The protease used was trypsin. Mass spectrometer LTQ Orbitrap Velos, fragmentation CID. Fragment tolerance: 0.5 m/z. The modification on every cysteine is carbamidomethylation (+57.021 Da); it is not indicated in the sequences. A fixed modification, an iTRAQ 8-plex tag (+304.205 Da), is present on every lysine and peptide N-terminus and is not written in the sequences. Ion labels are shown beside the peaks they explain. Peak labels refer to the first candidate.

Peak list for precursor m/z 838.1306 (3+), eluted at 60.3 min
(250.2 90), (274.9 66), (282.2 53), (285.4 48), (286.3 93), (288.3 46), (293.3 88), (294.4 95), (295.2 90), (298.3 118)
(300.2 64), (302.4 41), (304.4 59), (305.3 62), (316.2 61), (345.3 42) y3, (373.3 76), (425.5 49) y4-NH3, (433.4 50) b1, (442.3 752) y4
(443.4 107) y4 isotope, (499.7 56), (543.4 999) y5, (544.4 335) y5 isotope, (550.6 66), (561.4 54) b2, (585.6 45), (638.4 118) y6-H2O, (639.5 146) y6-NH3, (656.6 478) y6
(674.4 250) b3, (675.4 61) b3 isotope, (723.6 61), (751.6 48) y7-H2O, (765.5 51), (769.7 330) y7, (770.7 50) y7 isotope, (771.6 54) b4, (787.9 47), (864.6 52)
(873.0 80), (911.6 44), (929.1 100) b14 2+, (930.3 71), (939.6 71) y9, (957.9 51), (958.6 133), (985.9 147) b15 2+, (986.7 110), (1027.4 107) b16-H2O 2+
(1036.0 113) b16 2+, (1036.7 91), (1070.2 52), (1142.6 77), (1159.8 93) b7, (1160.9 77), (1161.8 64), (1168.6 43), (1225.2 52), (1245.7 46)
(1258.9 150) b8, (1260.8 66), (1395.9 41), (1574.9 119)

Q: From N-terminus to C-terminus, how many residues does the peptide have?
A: 20 residues.

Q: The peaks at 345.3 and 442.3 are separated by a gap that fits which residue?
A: Spacing 97.0 -> proline (P), residue mass 97.1.

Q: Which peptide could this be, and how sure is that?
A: QQLPDCIVGEEGLILTPLGR
Estimated confidence: 0.99

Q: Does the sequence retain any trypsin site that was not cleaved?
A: It has none.

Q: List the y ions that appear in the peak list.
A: y3, y4, y5, y6, y7 and y9.

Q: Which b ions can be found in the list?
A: b1, b2, b3, b4, b7, b8, b14, b15 and b16.

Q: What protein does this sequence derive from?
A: Sphingomyelin phosphodiesterase 4 (Smpd4, A0A8I6B4V4, Rattus norvegicus), residues 680 to 699.